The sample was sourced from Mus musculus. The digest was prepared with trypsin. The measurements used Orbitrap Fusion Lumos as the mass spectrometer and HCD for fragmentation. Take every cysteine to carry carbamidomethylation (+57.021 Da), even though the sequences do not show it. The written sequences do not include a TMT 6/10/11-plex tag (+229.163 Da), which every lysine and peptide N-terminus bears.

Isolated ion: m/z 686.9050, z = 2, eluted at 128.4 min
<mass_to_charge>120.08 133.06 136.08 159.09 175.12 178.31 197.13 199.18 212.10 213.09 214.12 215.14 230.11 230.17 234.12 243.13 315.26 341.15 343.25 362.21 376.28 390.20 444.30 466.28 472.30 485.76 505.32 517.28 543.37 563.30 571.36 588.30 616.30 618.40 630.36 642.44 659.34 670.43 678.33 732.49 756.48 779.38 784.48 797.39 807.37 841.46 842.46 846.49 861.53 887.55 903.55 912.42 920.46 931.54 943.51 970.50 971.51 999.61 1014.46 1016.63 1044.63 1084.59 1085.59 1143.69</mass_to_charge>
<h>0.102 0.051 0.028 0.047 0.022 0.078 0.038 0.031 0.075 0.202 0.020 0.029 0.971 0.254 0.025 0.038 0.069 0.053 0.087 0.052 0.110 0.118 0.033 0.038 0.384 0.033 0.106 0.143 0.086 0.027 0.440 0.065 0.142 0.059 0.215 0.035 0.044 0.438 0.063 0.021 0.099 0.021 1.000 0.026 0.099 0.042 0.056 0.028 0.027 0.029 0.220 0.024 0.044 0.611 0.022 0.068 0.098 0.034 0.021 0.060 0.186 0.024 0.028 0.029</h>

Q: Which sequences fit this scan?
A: IEVVNFLVPN
Estimated probability: 99%
Next best: -

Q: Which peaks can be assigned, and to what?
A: F immonium 120.08, y1 133.06, internal VP 197.13, y2-H2O 212.10, y2-NH3 213.09, internal VN 214.12, y2 230.11, intact tag 230.17, a1 315.26, b1 343.25, a2 444.30, b2 472.30, a3 543.37, b3 571.36, a4 642.44, b4 670.43, a5 756.48, b5 784.48, a6 903.55, b6 931.54, a7 1016.63, b7 1044.63, b8 1143.69

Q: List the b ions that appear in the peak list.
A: b1, b2, b3, b4, b5, b6, b7 and b8.